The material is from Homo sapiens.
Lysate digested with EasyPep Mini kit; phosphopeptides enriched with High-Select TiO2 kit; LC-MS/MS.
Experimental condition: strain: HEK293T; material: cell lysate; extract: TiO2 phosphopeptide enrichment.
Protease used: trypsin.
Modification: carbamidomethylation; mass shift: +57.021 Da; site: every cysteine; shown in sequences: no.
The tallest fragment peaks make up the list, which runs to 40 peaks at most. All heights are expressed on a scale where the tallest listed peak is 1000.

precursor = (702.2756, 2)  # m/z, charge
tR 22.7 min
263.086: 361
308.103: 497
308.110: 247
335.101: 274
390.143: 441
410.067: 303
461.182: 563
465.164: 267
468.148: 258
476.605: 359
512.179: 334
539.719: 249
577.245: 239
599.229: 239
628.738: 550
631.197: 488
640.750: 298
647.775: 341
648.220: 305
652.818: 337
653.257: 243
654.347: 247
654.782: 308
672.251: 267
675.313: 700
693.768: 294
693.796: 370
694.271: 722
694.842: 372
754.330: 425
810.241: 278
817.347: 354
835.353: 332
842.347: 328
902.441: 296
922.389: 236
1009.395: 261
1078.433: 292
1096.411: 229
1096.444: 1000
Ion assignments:
390.143	y2
461.182	y3
675.313	y5
835.353	y6
922.389	y7
1009.395	y8
1096.444	y9
628.738	y10²⁺
308.103	b2
817.347	y6-H2O
1078.433	y9-H2O
539.719	y9-H2O²⁺
693.768	parent-NH3²⁺
335.101	CSS internal
Suggested sequence: FCSSSCITAY(ph)K (confidence 0.99)
Mods: phosphorylation on Y10
Formula: C56H87N14O22PS2
Monoisotopic mass: 1402.5298 Da
Precursor error: +4.8 ppm
Matched intensity: 42%
Species: Homo sapiens